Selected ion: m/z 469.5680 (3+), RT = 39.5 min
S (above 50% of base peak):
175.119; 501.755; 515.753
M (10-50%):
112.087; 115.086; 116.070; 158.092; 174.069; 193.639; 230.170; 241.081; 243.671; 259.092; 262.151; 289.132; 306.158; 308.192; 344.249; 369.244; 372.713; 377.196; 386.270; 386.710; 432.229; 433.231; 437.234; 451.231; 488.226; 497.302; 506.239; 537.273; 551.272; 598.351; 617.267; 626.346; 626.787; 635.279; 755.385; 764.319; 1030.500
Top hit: [TMT6plex]-RQEEEEAMR
Conf.: confident
Lower-ranked matches: none in contention
PTMs: a TMT 6/10/11-plex tag on the N-terminus; Calculated mass: 1405.6823 Da; Mass error: -0.1 ppm; Matched intensity: 65%; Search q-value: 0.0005; Protein match: YTH domain-containing family protein 3 (YTHDF3, Q7Z739); Position in protein: 569-577; Protein's organism: Homo sapiens; Order not fixed by the main ion series: Q2-E3
Fragment ions: y1 (175.119), y2 (306.158), y3 (377.196), y4 (506.239), y5 (635.279), y6 (764.319), b1 (386.270), b1++ (193.639), b4++ (386.710), b5++ (451.231), b6 (1030.500), b6++ (515.753), b7++ (551.272), y1-NH3 (158.092), y2-NH3 (289.132), y4-H2O (488.226), y5-H2O (617.267), b2-NH3 (497.302), b3-NH3 (626.346), b4-NH3 (755.385), internal-EE-H2O (241.081), internal-EE (259.092), immonium R-NH3 (112.087), tag ion (230.170)

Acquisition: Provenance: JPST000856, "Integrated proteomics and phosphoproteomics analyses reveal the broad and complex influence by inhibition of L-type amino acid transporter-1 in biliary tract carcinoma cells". organism=Homo sapiens. The sample: strain: KKU-055; material: biliary tract cancer cells; extract: whole proteome. Proteolytic enzyme: trypsin. Data acquired on Q Exactive.